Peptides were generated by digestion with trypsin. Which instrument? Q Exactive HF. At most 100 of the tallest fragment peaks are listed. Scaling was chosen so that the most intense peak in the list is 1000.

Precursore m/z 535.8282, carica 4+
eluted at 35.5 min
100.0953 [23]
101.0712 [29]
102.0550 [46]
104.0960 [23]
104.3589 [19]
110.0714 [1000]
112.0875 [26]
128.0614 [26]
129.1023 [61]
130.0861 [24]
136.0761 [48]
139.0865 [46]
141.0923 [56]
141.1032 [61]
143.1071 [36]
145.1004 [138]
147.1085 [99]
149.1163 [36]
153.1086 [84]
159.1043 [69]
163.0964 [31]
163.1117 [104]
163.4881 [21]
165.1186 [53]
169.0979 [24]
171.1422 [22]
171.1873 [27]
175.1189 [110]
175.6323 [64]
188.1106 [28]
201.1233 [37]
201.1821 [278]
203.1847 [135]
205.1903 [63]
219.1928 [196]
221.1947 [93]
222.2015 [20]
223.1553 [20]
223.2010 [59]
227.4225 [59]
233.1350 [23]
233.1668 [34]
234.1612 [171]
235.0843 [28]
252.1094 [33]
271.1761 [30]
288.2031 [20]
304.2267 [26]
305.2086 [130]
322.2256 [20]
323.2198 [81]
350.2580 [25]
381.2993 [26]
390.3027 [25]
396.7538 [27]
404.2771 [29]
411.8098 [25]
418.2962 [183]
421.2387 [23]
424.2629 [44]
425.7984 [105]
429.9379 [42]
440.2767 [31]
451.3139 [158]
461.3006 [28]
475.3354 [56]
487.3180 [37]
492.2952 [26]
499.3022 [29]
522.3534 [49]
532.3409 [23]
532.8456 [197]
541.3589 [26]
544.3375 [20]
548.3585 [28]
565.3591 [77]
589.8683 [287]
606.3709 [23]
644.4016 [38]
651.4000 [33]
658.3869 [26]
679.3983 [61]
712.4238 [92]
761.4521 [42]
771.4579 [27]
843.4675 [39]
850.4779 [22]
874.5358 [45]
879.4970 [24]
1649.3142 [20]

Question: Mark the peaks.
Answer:
mz,ion
110.0714,Imm-H
305.2086,intact tag
390.3027,a1
418.2962,b1
425.7984,b2(2+)
451.3139,y1
475.3354,b3(2+)
532.8456,b4(2+)
565.3591,y2
589.8683,b5(2+)
658.3869,b6(2+)
712.4238,y3

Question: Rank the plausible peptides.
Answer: {"[iTRAQ8plex]-IK[iTRAQ8plex]VDNHLFNK[iTRAQ8plex]": 0.99}

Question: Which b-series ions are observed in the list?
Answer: b1, b2, b3, b4, b5 and b6.

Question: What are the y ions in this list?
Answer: y1, y2 and y3.

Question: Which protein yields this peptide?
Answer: 1-phosphatidylinositol-5-phosphate 4-kinase (PIP4K2B, A0A452FQW9), residues 77 to 86 (other genes whose proteins hold it: 3).